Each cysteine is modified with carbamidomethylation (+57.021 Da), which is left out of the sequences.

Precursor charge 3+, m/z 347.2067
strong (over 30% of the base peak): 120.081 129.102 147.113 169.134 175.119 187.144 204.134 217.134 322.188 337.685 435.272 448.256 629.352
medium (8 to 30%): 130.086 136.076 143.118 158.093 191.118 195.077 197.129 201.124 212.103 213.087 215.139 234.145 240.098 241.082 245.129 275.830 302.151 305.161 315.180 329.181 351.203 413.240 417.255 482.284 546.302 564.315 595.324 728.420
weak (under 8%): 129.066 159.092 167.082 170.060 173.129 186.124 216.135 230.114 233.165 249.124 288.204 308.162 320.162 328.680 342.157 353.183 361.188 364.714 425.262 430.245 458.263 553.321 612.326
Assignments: y1 = 175.119; y2 = 288.204; y3 = 425.262; y4 = 482.284; y5 = 629.352; y5^2 = 315.180; y6 = 728.420; y6^2 = 364.714; y7^2 = 413.240; y7^3 = 275.830; b2 = 215.139; y1-NH3 = 158.093; y5-NH3 = 612.326; b2-H2O = 197.129; a2 = 187.144; int. FGH = 342.157; imm(F) = 120.081
Match: TLPVFGHIR - 0.99
Calculated monoisotopic mass: 1038.5974 Da
Error: +0.8 ppm
Matched intensity: 33%
Protein match: Putative ATP-dependent RNA helicase TDRD12 (Tdrd12, Q9CWU0)
Location: 785-793
Precursor neutral mass: 1038.598 Da
Order not fixed by the main ion series: T1-L2

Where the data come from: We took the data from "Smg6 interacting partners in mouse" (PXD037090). The sample analysed here came from Mus musculus. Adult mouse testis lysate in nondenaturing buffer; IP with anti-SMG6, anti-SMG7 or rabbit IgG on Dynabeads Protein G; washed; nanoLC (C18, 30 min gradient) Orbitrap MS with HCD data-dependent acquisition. Sample conditions: material: chromatoid body from testis; genotype: Smg6 germ-cell conditional knockout (Ngn3-Cre); extract: DDX4 immunoprecipitation (chromatoid body isolation). The proteins underwent trypsin digestion. MS instrument: LTQ Orbitrap Elite | fragmentation: HCD.